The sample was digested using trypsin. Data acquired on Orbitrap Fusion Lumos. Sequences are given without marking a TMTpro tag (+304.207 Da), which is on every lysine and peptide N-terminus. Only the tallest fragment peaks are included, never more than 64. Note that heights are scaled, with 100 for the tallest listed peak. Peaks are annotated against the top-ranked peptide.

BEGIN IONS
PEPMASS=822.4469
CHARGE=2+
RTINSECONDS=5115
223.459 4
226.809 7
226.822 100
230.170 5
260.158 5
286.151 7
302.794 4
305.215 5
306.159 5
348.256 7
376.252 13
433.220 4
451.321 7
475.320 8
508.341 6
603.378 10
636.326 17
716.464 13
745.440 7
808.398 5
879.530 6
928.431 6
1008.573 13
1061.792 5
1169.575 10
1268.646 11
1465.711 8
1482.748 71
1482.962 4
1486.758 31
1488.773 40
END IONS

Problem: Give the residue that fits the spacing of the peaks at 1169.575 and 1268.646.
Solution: The residue matching the gap of 99.071 is valine (V), residue mass 99.068.

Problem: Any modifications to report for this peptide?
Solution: None.

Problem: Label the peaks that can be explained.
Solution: 636.326 is y4; 928.431 is y6 +YE; 1169.575 is y8 +QL; 1268.646 is y9 +V; 376.252 is b1 +A; 475.320 is b2 +V; 603.378 is b3 +Q; 716.464 is b4 +L; 879.530 is b5 +Y; 1008.573 is b6 +E; 286.151 is y2-NH3; 433.220 is y3-NH3; 348.256 is a1; 305.215 is cleaved tag

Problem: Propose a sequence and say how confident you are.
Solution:
1) AVQLYEWFQR [near certain, 99%]

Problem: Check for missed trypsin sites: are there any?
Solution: None present.